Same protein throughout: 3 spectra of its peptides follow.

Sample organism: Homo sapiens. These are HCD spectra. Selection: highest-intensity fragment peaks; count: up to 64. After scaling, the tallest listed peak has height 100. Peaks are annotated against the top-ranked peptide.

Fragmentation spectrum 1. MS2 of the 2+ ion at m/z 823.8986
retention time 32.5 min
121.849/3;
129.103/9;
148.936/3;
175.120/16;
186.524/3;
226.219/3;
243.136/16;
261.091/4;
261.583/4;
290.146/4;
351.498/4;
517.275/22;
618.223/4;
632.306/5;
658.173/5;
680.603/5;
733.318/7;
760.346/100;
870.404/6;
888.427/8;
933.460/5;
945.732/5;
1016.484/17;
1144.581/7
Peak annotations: y1 at 175.120 | y2 at 290.146 | y4 at 517.275 | y5 at 632.306 | y7 at 888.427 | y8 at 1016.484 | y9 at 1144.581 | b2 at 243.136 | b7-NH3 at 870.404 | int(EM) at 261.091
Potential peptides:
1. IEMEKQQQDQVDR, 0.99

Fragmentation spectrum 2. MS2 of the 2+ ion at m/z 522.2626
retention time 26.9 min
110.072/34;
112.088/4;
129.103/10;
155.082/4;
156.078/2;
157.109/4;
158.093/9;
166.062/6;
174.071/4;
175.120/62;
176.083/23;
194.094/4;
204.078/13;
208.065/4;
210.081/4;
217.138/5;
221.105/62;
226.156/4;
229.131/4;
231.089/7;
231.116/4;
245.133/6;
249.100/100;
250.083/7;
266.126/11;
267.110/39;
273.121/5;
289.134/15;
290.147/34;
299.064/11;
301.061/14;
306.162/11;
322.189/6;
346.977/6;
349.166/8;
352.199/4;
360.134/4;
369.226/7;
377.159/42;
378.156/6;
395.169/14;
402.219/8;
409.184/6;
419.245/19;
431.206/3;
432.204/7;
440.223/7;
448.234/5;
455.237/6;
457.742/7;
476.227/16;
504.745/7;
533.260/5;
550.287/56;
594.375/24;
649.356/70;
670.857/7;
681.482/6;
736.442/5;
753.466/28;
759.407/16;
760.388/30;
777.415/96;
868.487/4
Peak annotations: y1 at 175.120 | y2 at 306.162 | y3 at 419.245 | y4 at 550.287 | y5 at 649.356 | y6 at 777.415 | y7 2+ at 457.742 | b2 at 267.110 | b3 at 395.169 | y1-H2O at 157.109 | y1-NH3 at 158.093 | y2-NH3 at 289.134 | y3-NH3 at 402.219 | y4-NH3 at 533.260 | y6-NH3 at 760.388 | b2-H2O at 249.100 | b3-H2O at 377.159 | b4-H2O at 476.227 | int(ML-CO) at 217.138 | int(VM) at 231.116 | int(ML) at 245.133 | int(HQ) at 266.126 | imm. H at 110.072 | imm. R-NH3 at 112.088
Potential peptides:
1. EHQVMLMR, 0.99

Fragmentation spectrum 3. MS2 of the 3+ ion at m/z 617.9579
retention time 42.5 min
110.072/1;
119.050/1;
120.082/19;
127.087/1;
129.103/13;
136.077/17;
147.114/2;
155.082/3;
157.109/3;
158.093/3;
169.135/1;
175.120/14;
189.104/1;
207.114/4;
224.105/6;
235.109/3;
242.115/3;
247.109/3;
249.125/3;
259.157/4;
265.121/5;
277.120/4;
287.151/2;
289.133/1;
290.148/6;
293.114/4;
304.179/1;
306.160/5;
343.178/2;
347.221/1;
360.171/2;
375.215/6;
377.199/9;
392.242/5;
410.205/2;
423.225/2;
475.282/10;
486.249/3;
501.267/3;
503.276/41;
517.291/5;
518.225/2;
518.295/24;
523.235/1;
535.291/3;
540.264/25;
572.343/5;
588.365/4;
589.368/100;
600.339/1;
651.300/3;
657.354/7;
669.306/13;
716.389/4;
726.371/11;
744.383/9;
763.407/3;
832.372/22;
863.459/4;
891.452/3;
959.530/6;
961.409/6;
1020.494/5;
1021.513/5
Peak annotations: y1 at 175.120 | y2 at 306.160 | y3 at 377.199 | y3 2+ at 189.104 | y4 at 540.264 | y5 at 669.306 | y6 at 832.372 | y7 at 961.409 | b2 at 304.179 | b3 at 375.215 | b4 at 503.276 | b6 at 657.354 | b7 at 744.383 | b8 at 891.452 | b9 at 1020.494 | y1-H2O at 157.109 | y1-NH3 at 158.093 | y2-NH3 at 289.133 | y3-NH3 at 360.171 | y4-NH3 at 523.235 | y5-H2O at 651.300 | b2-NH3 at 287.151 | b4-NH3 at 486.249 | b7-H2O at 726.371 | a3 at 347.221 | a4 at 475.282 | a7 at 716.389 | a8 at 863.459 | int(PG-CO) at 127.087 | int(PG) at 155.082 | int(SF-CO) at 207.114 | int(PGS-H2O) at 224.105 | int(SF) at 235.109 | int(PGS) at 242.115 | int(FE-CO) at 249.125 | int(EY-CO) at 265.121 | int(FE) at 277.120 | int(EY) at 293.114 | int(PGSFE) at 518.225 | imm. F at 120.082 | imm. Y at 136.077
Potential peptides:
1. RFAQPGSFEYEYAMR, 0.99

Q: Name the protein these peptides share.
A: Non-POU domain-containing octamer-binding protein (NONO, Q15233).

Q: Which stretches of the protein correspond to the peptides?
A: RFAQPGSFEYEYAMR (256-270), IEMEKQQQDQVDR (275-287), EHQVMLMR (306-313).

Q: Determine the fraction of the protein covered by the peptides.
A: Of the 471 residues in the protein, the peptides cover 36, or 8%.